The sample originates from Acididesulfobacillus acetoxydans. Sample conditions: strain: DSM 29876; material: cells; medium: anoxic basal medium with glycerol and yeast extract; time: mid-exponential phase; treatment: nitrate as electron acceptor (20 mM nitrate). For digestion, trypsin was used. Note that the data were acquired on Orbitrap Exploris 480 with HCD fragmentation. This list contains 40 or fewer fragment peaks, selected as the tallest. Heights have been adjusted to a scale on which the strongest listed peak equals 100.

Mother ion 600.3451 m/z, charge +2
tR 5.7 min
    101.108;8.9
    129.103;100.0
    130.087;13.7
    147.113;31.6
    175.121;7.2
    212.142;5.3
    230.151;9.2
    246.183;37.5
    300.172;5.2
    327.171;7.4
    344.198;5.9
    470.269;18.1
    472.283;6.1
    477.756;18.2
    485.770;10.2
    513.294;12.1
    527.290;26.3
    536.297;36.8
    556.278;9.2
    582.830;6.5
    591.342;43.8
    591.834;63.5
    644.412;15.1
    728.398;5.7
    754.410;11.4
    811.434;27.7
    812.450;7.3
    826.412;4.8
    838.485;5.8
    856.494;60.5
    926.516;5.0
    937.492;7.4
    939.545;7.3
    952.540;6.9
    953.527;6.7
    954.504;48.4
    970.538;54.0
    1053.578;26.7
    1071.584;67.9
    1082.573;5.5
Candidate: KTNPDRLEVK (prob. 99%)
Modified residues: none | Theoretical neutral mass: 1198.6670 Da | Precursor mass error: +7.2 ppm | Explained intensity: 83% | Cleavages seen: 6 of 9 | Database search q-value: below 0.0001 | Species: Acididesulfobacillus acetoxydans | Precursor neutral mass: 1198.676 Da
Matched peaks: 129.103 -> y1-H2O | 1071.584 -> y9 | 591.834 -> parent-NH3^2+ | 856.494 -> y7 | 970.538 -> y8 | 954.504 -> b8 | 591.342 -> parent-H2O^2+ | 246.183 -> y2 | 536.297 -> y9^2+ | 147.113 -> y1 | 1053.578 -> b9 | 527.290 -> b9^2+ | 477.756 -> b8^2+ | 644.412 -> y5 | 130.087 -> y1-NH3 | 485.770 -> y8^2+ | 556.278 -> b5 | 230.151 -> b2 | 101.108 -> a1 | 327.171 -> b3-NH3 | 344.198 -> b3 | 838.485 -> y7-H2O | 212.142 -> b2-H2O | 926.516 -> a8